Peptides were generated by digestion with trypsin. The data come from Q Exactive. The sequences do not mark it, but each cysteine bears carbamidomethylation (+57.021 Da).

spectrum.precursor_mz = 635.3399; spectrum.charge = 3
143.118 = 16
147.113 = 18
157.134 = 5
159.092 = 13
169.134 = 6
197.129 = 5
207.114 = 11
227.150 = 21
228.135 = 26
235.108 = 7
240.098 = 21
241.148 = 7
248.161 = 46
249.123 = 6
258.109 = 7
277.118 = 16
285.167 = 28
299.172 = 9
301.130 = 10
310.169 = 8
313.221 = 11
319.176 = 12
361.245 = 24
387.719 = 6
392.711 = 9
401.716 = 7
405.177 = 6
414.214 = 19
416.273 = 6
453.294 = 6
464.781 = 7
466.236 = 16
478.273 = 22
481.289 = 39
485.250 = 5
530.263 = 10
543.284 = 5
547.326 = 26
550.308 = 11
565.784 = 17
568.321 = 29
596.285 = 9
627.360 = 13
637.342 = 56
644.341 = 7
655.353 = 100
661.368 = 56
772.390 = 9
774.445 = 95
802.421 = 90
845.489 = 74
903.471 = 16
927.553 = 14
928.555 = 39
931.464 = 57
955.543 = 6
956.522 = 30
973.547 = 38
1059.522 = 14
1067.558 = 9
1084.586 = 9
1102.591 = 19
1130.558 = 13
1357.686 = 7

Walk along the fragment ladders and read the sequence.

The precursor, m/z 635.3399 with charge state 3+, has neutral mass 1902.998 Da.

Start at 19.018 (water plus a proton) and follow the y series from the C-terminus:
y1 147.113: +128.095 = K
y2 248.161: +101.048 = T
y3 361.245: +113.084 = L/I
y4 547.326: +186.081 = W
y5 661.368: +114.042 = N
y6 774.445: +113.077 = L/I
y7 845.489: +71.044 = A
y8 973.547: +128.058 = Q
y9 1102.591: +129.044 = E
From the final y ion to the whole peptide (MH+): 801.41 = a gap (residues unknown)

b ladder, starting at 1.007 for a proton, read from the N-terminus:
b2 285.167: +284.160 = a gap (could be Q + R, in either order)
b4 481.289: +196.122 = a gap (could be P + V, in either order)
b5 568.321: +87.032 = S
b6 655.353: +87.032 = S
b7 802.421: +147.068 = F
b8 931.464: +129.043 = E
b9 1059.522: +128.058 = Q
b10 1130.558: +71.036 = A
b12 1357.686: +227.128 = a gap (could be A + R, or L/I + N, or Q + V, in either order)

These steps get as far as {284.160}{196.122}SSFEQALNWLTK, leaving the gaps open. Read L as L or I.

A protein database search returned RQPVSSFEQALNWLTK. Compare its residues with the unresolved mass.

284.160: RQ, 284.160 by calculation
196.122: PV, 196.121 by calculation
The whole peptide comes to 1902.995 Da, against 1902.998 measured.

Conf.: almost certain
Peak labels: [(655.353, "b6+"), (774.445, "y6+"), (802.421, "b7+"), (845.489, "y7+"), (931.464, "b8+"), (661.368, "y5+"), (637.342, "b6-H2O+"), (248.161, "y2+"), (481.289, "b4+"), (973.547, "y8+"), (956.522, "y8-NH3+"), (568.321, "b5+"), (285.167, "b2+"), (547.326, "y4+"), (228.135, "internal LN"), (361.245, "y3+"), (478.273, "y8-H2O++"), (240.098, "internal EQ-H2O"), (1102.591, "y9+"), (414.214, "internal LNW"), (147.113, "y1+"), (565.784, "b10++"), (277.118, "internal FE"), (466.236, "b8++"), (903.471, "a8+"), (1059.522, "b9+"), (1130.558, "b10+"), (627.360, "a6+"), (159.092, "W immonium"), (319.176, "b6-H2O++"), (207.114, "internal SF-CO"), (550.308, "b5-H2O+"), (301.130, "internal NW"), (530.263, "b9++"), (299.172, "internal ALN"), (1084.586, "y9-H2O+"), (772.390, "b13++"), (392.711, "b7-H2O++"), (644.341, "y5-NH3+"), (1357.686, "b12+"), (401.716, "b7++"), (235.108, "internal SF"), (258.109, "internal EQ"), (241.148, "b4++"), (453.294, "a4+"), (169.134, "internal PV-CO"), (955.543, "y8-H2O+"), (405.177, "internal FEQ"), (249.123, "internal FE-CO"), (197.129, "internal PV"), (485.250, "internal ALNW"), (543.284, "y9-NH3++")]